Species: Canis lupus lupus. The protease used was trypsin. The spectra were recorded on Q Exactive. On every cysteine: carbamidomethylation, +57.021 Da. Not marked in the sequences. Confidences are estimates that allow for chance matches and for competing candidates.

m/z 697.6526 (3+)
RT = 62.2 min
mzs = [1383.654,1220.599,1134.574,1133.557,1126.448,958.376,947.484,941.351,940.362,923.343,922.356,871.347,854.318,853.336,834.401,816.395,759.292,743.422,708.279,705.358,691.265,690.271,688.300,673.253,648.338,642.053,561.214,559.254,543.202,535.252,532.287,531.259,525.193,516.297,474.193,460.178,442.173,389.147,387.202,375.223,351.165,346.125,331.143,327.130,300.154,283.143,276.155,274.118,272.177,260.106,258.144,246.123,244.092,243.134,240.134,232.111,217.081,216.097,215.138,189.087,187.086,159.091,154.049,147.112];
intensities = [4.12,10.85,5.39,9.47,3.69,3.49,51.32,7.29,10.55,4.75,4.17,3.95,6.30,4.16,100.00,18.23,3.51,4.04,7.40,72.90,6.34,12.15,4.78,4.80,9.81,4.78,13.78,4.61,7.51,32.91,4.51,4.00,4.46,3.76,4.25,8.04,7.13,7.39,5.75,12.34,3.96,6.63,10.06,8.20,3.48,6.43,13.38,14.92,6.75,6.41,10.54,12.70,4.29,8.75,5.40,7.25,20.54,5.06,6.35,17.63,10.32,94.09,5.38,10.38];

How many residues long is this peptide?
17 residues.

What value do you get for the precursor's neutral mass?
2089.936 Da [(m/z − 1.00728) × 3].

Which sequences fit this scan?
  SEENTFYSWLEGLCVEK (0.99)

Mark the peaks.
147.112,y1
159.091,imm. W
189.087,a2
215.138,LE-CO internal
216.097,NT internal
217.081,b2
232.111,CV-CO internal
243.134,LE internal
244.092,EN internal
246.123,SW-CO internal
258.144,y2-H2O
260.106,CV internal
274.118,SW internal
276.155,y2
300.154,LEG internal
331.143,GLC internal
346.125,b3
375.223,y3
387.202,SWL internal
389.147,CVE internal
535.252,y4
543.202,b5-H2O
561.214,b5
648.338,y5
690.271,b6-H2O
705.358,y6
708.279,b6
816.395,y13 2+
834.401,y7
853.336,b7-H2O
854.318,b7-NH3
871.347,b7
940.362,b8-H2O
941.351,b8-NH3
947.484,y8
958.376,b8
1126.448,b9-H2O
1133.557,y9
1220.599,y10
1383.654,y11